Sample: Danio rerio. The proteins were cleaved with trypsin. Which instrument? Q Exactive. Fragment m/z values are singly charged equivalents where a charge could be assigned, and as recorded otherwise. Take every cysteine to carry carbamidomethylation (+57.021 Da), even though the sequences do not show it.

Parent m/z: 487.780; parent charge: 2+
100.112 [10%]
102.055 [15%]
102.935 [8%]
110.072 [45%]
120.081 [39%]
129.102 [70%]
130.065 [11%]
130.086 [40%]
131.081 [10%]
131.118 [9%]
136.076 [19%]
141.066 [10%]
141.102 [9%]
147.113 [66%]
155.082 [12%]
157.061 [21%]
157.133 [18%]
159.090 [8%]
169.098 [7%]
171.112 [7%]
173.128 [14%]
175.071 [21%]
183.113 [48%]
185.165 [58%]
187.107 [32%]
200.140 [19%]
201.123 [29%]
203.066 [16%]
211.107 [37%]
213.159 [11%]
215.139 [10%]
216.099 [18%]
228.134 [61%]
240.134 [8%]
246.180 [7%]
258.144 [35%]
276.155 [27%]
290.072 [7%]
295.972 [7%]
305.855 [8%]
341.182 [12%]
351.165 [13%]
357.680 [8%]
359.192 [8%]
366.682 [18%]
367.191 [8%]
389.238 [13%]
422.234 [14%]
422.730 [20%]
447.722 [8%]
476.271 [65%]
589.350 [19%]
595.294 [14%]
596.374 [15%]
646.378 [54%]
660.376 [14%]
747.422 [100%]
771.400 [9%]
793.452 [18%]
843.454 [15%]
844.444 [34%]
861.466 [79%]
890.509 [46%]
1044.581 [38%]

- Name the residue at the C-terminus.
  The residue is lysine (K).

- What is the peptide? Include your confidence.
  LNTGISLEK (very high, 99%)

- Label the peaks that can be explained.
  147.113 is y1 +K | 276.155 is y2 +E | 389.238 is y3 +L | 476.271 is y4 +S | 589.350 is y5 +I | 646.378 is y6 +G | 747.422 is y7 +T | 861.466 is y8 +N | 228.134 is b2 +LN | 129.102 is y1-18 | 130.086 is y1-17 | 258.144 is y2-18 | 843.454 is y8-18 | 844.444 is y8-17 | 422.234 is y8-18^2+ | 211.107 is b2-17 | 200.140 is a2 | 171.112 is internal-GI | 173.128 is internal-IS-28 | 183.113 is internal-IS-18 | 201.123 is internal-IS | 216.099 is internal-NT | 359.192 is internal-TGIS | 102.055 is imm. E

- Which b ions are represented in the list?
  b2.

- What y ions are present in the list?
  y1, y2, y3, y4, y5, y6, y7 and y8.

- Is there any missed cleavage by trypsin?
  None.

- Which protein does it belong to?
  Pyruvate carboxylase (pcxa, A0A0R4IFJ4), residues 824 to 832.